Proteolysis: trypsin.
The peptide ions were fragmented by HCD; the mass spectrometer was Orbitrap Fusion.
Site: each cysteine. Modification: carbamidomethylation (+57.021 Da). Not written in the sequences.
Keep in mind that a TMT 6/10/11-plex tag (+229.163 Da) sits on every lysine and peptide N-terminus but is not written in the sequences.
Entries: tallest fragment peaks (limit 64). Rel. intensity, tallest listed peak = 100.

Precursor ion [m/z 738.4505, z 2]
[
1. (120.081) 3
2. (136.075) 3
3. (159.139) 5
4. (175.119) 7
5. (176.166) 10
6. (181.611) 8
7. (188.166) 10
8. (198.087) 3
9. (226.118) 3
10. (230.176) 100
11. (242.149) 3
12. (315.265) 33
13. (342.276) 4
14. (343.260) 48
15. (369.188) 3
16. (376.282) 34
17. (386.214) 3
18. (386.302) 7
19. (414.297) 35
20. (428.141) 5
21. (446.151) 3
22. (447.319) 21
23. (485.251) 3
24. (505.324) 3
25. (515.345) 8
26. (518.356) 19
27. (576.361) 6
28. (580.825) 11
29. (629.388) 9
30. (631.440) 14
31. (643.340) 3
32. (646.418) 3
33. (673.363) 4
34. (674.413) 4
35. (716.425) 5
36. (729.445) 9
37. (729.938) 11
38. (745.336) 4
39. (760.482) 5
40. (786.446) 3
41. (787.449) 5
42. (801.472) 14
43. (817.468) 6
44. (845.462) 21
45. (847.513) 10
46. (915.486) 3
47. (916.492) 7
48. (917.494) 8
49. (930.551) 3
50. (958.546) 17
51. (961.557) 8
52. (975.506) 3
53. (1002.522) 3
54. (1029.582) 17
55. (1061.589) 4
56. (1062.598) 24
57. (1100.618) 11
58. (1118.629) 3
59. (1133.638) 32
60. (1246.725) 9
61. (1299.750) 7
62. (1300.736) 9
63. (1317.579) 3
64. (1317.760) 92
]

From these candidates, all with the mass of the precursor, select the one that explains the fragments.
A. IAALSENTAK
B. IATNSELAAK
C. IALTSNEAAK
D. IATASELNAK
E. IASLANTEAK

B fits best.

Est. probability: 0.99
Matched peaks: 343.260 [b1], 414.297 [b2], 376.282 [y1], 315.265 [a1], 1133.638 [y9], 1062.598 [y8], 845.462 [b6], 447.319 [y2], 518.356 [y3], 1029.582 [b8], 958.546 [b7], 631.440 [y4], 729.938 [precursor-NH3^2], 1100.618 [b9], 847.513 [y6], 629.388 [b4], 729.445 [precursor-H2O^2], 961.557 [y7], 515.345 [b3], 386.302 [a2], 817.468 [a6], 716.425 [b5], 760.482 [y5], 930.551 [a7]